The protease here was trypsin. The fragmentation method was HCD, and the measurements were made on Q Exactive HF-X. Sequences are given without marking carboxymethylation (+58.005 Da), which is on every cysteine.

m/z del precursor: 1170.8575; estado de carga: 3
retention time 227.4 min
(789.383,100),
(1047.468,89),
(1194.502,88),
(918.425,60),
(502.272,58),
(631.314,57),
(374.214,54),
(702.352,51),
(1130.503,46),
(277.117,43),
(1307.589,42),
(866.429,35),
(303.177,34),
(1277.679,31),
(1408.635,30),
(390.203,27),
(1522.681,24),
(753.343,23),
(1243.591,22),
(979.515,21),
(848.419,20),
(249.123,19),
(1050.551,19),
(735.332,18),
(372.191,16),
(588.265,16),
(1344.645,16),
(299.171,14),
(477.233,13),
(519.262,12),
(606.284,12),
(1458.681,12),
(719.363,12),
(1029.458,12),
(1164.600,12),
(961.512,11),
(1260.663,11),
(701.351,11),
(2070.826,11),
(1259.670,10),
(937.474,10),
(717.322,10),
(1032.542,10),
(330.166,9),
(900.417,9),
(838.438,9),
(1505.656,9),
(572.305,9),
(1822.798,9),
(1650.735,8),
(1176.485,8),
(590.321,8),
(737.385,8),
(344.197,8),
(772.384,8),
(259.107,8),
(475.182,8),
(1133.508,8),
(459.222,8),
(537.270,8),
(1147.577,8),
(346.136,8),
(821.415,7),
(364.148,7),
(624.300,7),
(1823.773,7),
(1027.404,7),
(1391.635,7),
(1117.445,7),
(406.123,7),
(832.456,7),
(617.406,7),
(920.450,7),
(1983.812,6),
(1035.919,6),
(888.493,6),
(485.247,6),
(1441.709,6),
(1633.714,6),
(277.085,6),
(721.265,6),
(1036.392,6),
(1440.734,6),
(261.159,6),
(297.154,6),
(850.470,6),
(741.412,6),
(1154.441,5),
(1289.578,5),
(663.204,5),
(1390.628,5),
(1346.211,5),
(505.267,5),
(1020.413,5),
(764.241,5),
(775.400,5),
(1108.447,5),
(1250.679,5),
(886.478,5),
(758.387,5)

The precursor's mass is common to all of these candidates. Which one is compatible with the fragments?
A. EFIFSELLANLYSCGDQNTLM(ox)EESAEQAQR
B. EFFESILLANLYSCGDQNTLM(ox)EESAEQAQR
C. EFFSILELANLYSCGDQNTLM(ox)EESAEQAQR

A

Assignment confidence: high
Matched peaks: 789.38 y7, 1047.47 y9, 1194.50 y10, 918.43 y8, 502.27 y4, 631.31 y5, 374.21 y3, 702.35 y6, 1130.50 y10-64, 277.12 b2, 1307.59 y11, 866.43 b7, 303.18 y2, 1277.68 b11, 1408.64 y12, 390.20 b3, 1522.68 y13, 753.34 b6, 1243.59 y11-64, 979.52 b8, 848.42 b7-18, 249.12 a2, 1050.55 b9, 735.33 b6-18, 372.19 b3-18, 1344.65 y12-64, 299.17 int LAN, 477.23 int IFSE, 519.26 b4-18, 606.28 b5-18, 1458.68 y13-64, 1029.46 y9-18, 1164.60 b10, 1260.66 b11-18 13C, 2070.83 y18, 1259.67 b11-18, 1032.54 b9-18, 330.17 int SEL, 900.42 y8-18, 838.44 a7, 1505.66 y13-17, 1822.80 y16, 1650.74 y14, 1176.49 y10-18, 259.11 b2-18, 537.27 b4, 364.15 int FSE, 624.30 b5, 1027.40 y18-17^2, 1391.64 y12-18 13C, 1117.45 y19^2, 1983.81 y17, 1035.92 y18^2, 485.25 y4-17, 1633.71 y14-17, 277.09 int M(ox)E, 1440.73 b12, 261.16 int FI, 1289.58 y11-18, 1390.63 y12-18, 1108.45 y19-18^2